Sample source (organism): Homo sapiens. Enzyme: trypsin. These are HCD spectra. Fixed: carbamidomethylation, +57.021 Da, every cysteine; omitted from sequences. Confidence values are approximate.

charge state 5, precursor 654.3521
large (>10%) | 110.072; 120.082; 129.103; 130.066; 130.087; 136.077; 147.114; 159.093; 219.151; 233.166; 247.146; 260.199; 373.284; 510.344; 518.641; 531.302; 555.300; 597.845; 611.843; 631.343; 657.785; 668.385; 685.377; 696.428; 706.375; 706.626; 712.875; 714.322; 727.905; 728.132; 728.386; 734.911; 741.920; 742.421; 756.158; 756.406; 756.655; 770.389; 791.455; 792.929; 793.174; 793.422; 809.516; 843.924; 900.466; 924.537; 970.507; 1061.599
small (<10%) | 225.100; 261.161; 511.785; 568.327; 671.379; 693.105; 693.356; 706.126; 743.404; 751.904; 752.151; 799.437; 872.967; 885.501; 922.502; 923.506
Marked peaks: 147.114 (y1 +K), 260.199 (y2 +I), 373.284 (y3 +I), 510.344 (y4 +H), 696.428 (y5 +W), 809.516 (y6 +L), 924.537 (y7 +D), 1061.599 (y8 +H), 531.302 (y8^2), 631.343 (y10^2 +AE), 712.875 (y11^2 +Y), 770.389 (y12^2 +D), 843.924 (y13^2 +F), 900.466 (y14^2 +L), 247.146 (b2 +VF), 734.911 (b12^2), 791.455 (b13^2 +L), 922.502 (b15^2 +FD), 129.103 (y1-H2O), 130.087 (y1-NH3), 219.151 (a2), 225.100 (internal SH), 233.166 (internal FL-CO), 261.161 (internal FL), 110.072 (immonium H), 120.082 (immonium F), 136.077 (immonium Y), 159.093 (immonium W)
Sequences that fit:
  VFLSHSDRKVWLLFDYAEHDLWHIIK - 0.99
Modified residues: none | Elemental formula: C157H227N39O38 | Mass error: +6.5 ppm | Bonds covered: 14 of 25 | Taxon: Homo sapiens | Observed mass: 3266.724 Da